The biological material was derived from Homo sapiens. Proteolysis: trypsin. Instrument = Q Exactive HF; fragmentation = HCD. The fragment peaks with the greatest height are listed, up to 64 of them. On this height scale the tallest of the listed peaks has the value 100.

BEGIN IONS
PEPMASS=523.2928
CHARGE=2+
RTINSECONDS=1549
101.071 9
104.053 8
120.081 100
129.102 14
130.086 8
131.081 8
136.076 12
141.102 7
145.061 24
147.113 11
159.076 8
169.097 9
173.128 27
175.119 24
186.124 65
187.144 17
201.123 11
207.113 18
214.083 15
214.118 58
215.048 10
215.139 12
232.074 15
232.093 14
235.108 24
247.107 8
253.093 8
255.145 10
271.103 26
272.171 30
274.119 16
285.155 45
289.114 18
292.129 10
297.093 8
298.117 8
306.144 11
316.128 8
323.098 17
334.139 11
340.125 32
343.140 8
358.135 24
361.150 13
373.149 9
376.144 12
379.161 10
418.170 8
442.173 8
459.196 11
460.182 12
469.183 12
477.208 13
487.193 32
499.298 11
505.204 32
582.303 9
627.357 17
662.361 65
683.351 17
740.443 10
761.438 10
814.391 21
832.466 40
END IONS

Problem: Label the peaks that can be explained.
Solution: 101.07 imm(Q), 120.08 imm(F), 131.08 a2, 159.08 b2, 175.12 y1, 255.15 y2-NH3, 272.17 y2, 306.14 b3, 499.30 y4, 627.36 y5, 740.44 y6

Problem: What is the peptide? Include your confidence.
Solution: SAFLQVQPR
Match confidence: 99%